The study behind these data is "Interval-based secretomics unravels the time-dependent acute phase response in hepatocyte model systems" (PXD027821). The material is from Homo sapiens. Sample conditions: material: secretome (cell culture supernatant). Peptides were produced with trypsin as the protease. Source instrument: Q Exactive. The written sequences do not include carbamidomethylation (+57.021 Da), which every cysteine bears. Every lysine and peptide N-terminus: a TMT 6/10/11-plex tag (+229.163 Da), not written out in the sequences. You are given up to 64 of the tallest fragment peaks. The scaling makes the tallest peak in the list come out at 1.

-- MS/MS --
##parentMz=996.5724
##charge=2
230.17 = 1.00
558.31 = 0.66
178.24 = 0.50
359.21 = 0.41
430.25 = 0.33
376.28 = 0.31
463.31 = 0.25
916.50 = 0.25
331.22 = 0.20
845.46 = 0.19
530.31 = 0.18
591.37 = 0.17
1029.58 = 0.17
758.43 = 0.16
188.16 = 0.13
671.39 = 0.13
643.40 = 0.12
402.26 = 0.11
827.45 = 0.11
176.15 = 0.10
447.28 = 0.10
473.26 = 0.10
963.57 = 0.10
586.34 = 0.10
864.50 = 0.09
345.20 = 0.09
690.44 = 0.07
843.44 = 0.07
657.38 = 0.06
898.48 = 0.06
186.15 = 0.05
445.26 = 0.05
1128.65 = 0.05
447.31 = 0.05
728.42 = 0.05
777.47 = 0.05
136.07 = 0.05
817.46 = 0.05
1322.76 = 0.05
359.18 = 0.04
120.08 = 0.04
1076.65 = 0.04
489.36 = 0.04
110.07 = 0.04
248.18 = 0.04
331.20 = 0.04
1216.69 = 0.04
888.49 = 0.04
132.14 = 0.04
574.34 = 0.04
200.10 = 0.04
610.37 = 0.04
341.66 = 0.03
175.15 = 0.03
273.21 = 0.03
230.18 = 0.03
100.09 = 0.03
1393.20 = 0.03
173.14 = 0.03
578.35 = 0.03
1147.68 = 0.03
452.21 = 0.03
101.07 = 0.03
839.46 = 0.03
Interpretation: EAQISSAIVSSVQSK
Confidence in the match: confident, 99%
Competing matches: none in contention
PTMs: only the fixed ones
Chemical formula: C80[13C]8H152N20[15N]2O29
Theoretical neutral mass: 1991.1305 Da
Error: -0.1 ppm
Matched intensity: 69%
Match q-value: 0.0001
Protein: Splicing factor, suppressor of white-apricot homolog (SFSWAP, Q12872)
Location: 913-927
Protein's organism: Homo sapiens
Observed mass: 1991.130 Da
Stretches of unproven order: none
Fragment ions: AQ internal = 200.10, whole tag = 230.17, a1 = 331.22, b1 = 359.21, y1 = 376.28, a2 = 402.26, b2 = 430.25, y2 = 463.31, a3 = 530.31, b3 = 558.31, y3 = 591.37, a4 = 643.40, b4 = 671.39, y4 = 690.44, b5 = 758.43, y5 = 777.47, a6 = 817.46, b6-H2O = 827.45, b6 = 845.46, y6 = 864.50, b7-H2O = 898.48, b7 = 916.50, y7 = 963.57, b8 = 1029.58, y8 = 1076.65, b9 = 1128.65